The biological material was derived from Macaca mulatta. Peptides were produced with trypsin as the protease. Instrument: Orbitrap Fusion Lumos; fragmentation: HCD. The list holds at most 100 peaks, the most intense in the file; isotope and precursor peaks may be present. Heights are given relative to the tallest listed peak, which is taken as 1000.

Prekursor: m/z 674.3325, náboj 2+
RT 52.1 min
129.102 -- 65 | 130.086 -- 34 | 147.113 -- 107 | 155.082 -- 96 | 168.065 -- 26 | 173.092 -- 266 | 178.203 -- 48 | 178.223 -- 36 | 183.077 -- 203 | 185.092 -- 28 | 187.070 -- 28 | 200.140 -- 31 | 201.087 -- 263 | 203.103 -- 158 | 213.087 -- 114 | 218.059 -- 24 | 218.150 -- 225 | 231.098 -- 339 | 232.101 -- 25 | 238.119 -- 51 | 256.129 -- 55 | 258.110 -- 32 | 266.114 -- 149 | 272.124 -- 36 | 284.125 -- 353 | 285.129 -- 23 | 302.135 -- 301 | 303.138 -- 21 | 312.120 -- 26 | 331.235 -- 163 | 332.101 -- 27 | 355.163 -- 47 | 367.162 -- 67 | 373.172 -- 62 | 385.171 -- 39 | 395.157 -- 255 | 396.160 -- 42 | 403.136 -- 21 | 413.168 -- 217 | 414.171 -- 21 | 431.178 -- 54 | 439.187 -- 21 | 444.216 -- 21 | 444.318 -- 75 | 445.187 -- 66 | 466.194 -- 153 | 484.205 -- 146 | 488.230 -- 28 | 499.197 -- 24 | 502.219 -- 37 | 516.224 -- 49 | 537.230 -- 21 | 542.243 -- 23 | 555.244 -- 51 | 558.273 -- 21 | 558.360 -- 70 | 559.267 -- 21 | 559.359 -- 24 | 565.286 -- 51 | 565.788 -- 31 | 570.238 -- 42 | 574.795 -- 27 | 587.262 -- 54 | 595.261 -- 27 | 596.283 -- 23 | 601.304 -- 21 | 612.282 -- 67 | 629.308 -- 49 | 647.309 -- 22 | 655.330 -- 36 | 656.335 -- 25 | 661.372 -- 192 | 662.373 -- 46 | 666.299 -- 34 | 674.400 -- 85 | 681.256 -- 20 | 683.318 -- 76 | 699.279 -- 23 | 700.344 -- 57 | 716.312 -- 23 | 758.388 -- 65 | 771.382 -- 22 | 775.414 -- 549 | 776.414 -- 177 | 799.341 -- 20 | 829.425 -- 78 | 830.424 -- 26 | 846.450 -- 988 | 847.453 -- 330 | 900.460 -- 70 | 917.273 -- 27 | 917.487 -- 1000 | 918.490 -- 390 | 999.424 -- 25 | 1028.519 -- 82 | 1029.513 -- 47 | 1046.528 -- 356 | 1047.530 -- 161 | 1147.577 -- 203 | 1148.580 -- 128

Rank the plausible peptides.
EATEAANCNLLAK
How sure: confident, 99%

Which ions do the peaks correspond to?
y1-H2O+ = 129.102; y1-NH3+ = 130.086; y1+ = 147.113; a2+ = 173.092; b2-H2O+ = 183.077; y2-H2O+ = 200.140; b2+ = 201.087; internal TE-CO = 203.103; internal TE-H2O = 213.087; internal NC = 218.059; y2+ = 218.150; internal TE = 231.098; internal TE 13C = 232.101; internal EAA = 272.124; b3-H2O+ = 284.125; b3-H2O+ 13C = 285.129; b3+ = 302.135; b3+ 13C = 303.138; y3+ = 331.235; internal NCN = 332.101; internal ATEA = 373.172; b4-H2O+ = 413.168; b4-H2O+ 13C = 414.171; b4+ = 431.178; y4+ = 444.318; internal NCNL = 445.187; b5-H2O+ = 484.205; b5+ = 502.219; b6-H2O+ = 555.244; y5+ = 558.360; y5+ 13C = 559.359; y11-H2O++ = 565.286; y11-H2O++ 13C = 565.788; y6+ = 661.372; y6+ 13C = 662.373; y7-NH3+ = 758.388; y7+ = 775.414; y7+ 13C = 776.414; y8-NH3+ = 829.425; y8-NH3+ 13C = 830.424; y8+ = 846.450; y8+ 13C = 847.453; y9-NH3+ = 900.460; y9+ = 917.487; y9+ 13C = 918.490; b10-H2O+ = 999.424; y10-H2O+ = 1028.519; y10-H2O+ 13C = 1029.513; y10+ = 1046.528; y10+ 13C = 1047.530; y11+ = 1147.577; y11+ 13C = 1148.580

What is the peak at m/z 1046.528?
Assignment for m/z 1046.528: y10+, i.e. the last 10 residues (EAANCNLLAK), charge 1+.

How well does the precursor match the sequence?
A theoretical m/z of 674.3323 puts the error at +0.3 ppm.